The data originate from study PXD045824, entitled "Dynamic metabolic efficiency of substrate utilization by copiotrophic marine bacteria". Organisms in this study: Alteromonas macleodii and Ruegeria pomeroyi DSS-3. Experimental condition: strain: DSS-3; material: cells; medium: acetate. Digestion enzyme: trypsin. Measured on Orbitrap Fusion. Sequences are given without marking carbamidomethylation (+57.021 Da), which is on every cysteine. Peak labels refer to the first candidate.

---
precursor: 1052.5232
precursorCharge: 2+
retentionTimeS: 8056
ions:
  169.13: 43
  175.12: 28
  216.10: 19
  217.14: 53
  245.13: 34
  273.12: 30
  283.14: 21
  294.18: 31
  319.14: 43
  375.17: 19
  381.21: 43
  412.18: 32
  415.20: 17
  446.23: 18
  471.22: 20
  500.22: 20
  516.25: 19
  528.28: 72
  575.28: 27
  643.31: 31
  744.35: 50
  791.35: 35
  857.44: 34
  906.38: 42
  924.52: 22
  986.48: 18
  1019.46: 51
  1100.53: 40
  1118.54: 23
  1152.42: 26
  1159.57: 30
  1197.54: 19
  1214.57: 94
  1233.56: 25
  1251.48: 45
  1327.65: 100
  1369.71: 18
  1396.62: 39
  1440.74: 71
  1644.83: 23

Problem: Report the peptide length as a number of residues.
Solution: Residue count: 18.

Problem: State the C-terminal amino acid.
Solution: It is lysine (K).

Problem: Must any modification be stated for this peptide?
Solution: No reportable modification.

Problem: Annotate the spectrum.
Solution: 294.18 y2 +FK, 381.21 y3 +S, 528.28 y4 +F, 643.31 y5 +D, 744.35 y6 +T, 857.44 y7 +L, 986.48 y8 +E, 1100.53 y9 +N, 1214.57 y10 +N, 1327.65 y11 +L, 1440.74 y12 +L, 1644.83 y14 +GF, 245.13 b2 +LM, 1197.54 y10-NH3, 500.22 b5-NH3, 217.14 a2, 216.10 internal-TN, 273.12 internal-TNG, 319.14 internal-NGF, 471.22 internal-LNNE

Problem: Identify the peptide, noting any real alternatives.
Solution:
- LMTNGFLLNNELTDFSFK | 99%